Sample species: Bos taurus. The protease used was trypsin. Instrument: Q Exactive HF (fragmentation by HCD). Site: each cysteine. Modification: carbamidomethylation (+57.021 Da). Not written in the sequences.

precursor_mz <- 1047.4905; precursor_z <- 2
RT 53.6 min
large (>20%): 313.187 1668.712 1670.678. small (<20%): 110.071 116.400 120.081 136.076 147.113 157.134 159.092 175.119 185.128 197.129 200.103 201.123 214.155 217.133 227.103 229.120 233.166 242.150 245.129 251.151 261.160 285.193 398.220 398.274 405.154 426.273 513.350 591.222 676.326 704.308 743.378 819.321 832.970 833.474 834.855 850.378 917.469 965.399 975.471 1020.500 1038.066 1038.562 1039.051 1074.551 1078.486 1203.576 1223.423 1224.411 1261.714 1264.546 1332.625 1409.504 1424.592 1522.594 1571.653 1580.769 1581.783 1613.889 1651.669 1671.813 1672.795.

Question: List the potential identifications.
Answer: IAQIPFCGEIDCEDWIK
Conf.: 99%
Competing matches: n/a

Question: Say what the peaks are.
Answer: 147.113 -> y1 | 850.378 -> y6 | 965.399 -> y7 | 1078.486 -> y8 | 1264.546 -> y10 | 1424.592 -> y11 | 1571.653 -> y12 | 1668.712 -> y13 | 834.855 -> y13^2 | 185.128 -> b2 | 313.187 -> b3 | 426.273 -> b4 | 1651.669 -> y13-17 | 157.134 -> a2 | 285.193 -> a3 | 398.274 -> a4 | 200.103 -> internal-AQ | 201.123 -> internal-ID-28 | 214.155 -> internal-QI-28 | 217.133 -> internal-PF-28 | 229.120 -> internal-ID | 242.150 -> internal-QI | 245.129 -> internal-PF | 591.222 -> internal-PFCGE | 704.308 -> internal-PFCGEI | 120.081 -> Imm-F | 159.092 -> Imm-W

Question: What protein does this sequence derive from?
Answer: Bifunctional glutamate/proline--tRNA ligase (EPRS1, A0AAA9TMZ2), residues 1448 to 1464.

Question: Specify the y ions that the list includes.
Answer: y1, y6, y7, y8, y10, y11, y12 and y13.

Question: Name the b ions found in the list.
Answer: b2, b3 and b4.

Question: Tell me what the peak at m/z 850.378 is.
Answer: At m/z 850.378 the ion is y6, which denotes the last 6 residues (CEDWIK), charge 1+.